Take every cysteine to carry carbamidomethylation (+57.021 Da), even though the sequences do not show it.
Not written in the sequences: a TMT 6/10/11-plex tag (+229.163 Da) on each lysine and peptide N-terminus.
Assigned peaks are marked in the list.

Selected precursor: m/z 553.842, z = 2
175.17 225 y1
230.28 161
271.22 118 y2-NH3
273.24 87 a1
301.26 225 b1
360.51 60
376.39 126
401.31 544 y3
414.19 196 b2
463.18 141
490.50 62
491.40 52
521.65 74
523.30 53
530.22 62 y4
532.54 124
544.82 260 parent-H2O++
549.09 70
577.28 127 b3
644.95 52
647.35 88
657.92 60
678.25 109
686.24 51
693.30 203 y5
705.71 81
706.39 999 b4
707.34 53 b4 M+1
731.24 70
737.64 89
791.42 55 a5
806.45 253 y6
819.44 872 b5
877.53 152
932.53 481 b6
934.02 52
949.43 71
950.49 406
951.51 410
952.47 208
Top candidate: AIYEIIR, leaning; or ALYELLR, doubtful
The I/L forms fit the peaks equally well.
Neutral mass: 1105.669 Da

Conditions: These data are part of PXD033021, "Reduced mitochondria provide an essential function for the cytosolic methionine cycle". Sample source (organism): Paratrimastix pyriformis. The sample: material: cells; tmt channels: differential centrifugation subcellular fractions (LOPIT). Proteolysis was carried out with trypsin. Mass spectrometer Orbitrap Fusion, fragmentation CID. Fragment m/z values are accurate only to about 0.5.